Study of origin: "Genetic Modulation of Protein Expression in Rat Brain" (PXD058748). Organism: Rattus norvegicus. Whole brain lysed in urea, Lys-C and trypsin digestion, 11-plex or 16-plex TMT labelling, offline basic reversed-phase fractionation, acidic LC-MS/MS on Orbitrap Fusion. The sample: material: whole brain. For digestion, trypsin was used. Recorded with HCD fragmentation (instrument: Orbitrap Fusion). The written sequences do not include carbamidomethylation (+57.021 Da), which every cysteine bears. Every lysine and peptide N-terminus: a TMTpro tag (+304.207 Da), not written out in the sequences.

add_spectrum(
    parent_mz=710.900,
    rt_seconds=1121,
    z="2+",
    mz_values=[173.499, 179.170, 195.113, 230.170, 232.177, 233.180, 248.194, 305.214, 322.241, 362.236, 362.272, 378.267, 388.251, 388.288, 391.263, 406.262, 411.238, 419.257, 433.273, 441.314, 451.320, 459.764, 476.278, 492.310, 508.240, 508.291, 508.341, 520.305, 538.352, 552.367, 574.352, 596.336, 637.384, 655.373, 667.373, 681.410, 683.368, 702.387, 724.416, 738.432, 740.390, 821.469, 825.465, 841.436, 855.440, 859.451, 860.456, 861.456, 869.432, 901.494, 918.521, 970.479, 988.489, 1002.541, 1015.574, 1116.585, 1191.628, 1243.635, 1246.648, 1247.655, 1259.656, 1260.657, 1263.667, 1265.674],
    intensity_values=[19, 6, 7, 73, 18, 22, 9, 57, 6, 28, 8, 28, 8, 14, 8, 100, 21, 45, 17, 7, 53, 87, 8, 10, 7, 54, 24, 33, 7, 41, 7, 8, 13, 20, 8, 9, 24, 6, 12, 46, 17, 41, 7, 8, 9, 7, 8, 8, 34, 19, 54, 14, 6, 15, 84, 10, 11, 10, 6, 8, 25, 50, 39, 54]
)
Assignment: NTYGETK (99%)
Modified residues: only the fixed ones | Explained intensity: 30% | Bonds covered: 6 of 6 | Order not fixed by the main ion series: none
Assigned peaks:
mz,ion
451.320,y1 +K
552.367,y2 +T
681.410,y3 +E
738.432,y4 +G
901.494,y5 +Y
1002.541,y6 +T
419.257,b1 +N
520.305,b2 +T
683.368,b3 +Y
740.390,b4 +G
869.432,b5 +E
970.479,b6 +T
391.263,a1
492.310,a2
655.373,a3
841.436,a5
702.387,precursor-NH3^2+
305.214,intact tag